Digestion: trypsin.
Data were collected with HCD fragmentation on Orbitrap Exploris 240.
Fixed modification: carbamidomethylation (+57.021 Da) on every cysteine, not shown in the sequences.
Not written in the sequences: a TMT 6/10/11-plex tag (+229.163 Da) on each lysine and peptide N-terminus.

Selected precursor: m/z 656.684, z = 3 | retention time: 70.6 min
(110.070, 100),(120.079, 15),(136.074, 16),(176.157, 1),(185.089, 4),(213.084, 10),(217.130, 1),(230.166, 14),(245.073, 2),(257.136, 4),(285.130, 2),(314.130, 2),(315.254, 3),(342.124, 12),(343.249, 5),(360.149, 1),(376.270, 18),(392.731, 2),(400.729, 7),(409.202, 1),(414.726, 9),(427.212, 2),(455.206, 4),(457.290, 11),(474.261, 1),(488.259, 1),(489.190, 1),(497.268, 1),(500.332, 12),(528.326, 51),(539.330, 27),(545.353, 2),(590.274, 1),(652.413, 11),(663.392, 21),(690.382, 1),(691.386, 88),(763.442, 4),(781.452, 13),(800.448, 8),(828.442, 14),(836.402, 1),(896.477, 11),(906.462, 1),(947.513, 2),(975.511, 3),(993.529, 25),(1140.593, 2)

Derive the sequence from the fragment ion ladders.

For precursor m/z 656.684 and charge 3+: neutral mass 1967.030 Da.

The y ions, taken from the C-terminus, build up from water plus a proton (19.018):
y1 376.270: +357.252 = K(+229.16)
y2 539.330: +163.060 = Y
y3 652.413: +113.083 = L/I
y4 781.452: +129.039 = E
y5 896.477: +115.025 = D
y6 993.529: +97.052 = P
y7 1140.593: +147.064 = F
Difference between MH+ and the last y ion: 827.44 = an unresolved gap

b ladder, starting at 1.007 for a proton, read from the N-terminus:
b1 343.249: +342.242 = L/I with the terminal +229.16
b2 457.290: +114.041 = N
b3 528.326: +71.036 = A
b4 691.386: +163.060 = Y
b5 828.442: +137.056 = H
b6 975.511: +147.069 = F

Result: INAYHFPDELYK, 1967.056 Da (calculated). These steps cannot tell L from I.

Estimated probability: 99%
Fragment matches: 110.07 (immonium H) | 120.08 (immonium F) | 136.07 (immonium Y) | 185.09 (internal PD-CO) | 213.08 (internal PD) | 230.17 (intact tag) | 245.07 (internal DE) | 257.14 (internal HF-CO) | 285.13 (internal HF) | 315.25 (a1) | 342.12 (internal PDE) | 343.25 (b1) | 360.15 (internal FPD) | 376.27 (y1) | 414.73 (b5++) | 455.21 (internal PDEL) | 457.29 (b2) | 488.26 (b6++) | 489.19 (internal FPDE) | 497.27 (y6++) | 500.33 (a3) | 528.33 (b3) | 539.33 (y2) | 652.41 (y3) | 663.39 (a4) | 691.39 (b4) | 763.44 (y4-H2O) | 781.45 (y4) | 800.45 (a5) | 828.44 (b5) | 896.48 (y5) | 947.51 (a6) | 975.51 (b6) | 993.53 (y6) | 1140.59 (y7)